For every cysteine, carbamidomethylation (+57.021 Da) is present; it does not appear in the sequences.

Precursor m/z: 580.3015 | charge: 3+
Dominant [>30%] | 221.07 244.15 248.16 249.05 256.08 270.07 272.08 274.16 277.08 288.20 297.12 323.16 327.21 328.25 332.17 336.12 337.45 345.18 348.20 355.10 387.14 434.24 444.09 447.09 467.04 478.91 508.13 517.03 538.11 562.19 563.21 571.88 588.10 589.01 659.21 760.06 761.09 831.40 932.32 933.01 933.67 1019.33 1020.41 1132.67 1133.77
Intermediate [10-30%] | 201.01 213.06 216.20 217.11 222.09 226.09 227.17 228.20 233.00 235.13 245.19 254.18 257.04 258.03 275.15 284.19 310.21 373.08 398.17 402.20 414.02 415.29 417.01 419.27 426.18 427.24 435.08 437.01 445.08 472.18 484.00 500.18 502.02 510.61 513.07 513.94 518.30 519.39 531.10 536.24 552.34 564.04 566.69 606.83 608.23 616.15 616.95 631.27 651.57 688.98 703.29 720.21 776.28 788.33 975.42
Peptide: YGDTAVLSTATASKEPK (0.99)
Mods: none; Calculated mass: 1737.8785 Da; Error: +2.4 ppm; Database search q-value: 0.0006; Measured neutral mass: 1737.883 Da; Order not fixed by the main ion series: Y1-G2, A10-T11, S13-K14, P16-K17
Peak labels: {"221.07": "b2", "244.15": "y2", "760.06": "y7 or y15²⁺", "932.32": "y9", "1019.33": "y10", "588.10": "y5", "508.13": "b5", "659.21": "y6", "336.12": "b3", "831.40": "y8", "467.04": "y9²⁺", "437.01": "b4", "616.15": "y12²⁺", "651.57": "y13²⁺", "373.08": "y3", "510.61": "y10²⁺", "720.21": "b7", "566.69": "y11²⁺"}

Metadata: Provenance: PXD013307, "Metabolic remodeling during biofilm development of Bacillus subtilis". Sample species: Bacillus subtilis subsp. subtilis NCIB 3610 = ATCC 6051 = DSM 10. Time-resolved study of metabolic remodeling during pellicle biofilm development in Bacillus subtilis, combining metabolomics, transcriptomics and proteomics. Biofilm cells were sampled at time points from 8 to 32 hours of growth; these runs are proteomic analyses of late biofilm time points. Conditions of this sample: strain: NCIB 3610; material: pellicle biofilm cells; time: 28 h. Proteins were proteolysed with trypsin. How were the ions fragmented? By HCD. MS2 resolution: low (0.5 m/z tolerance).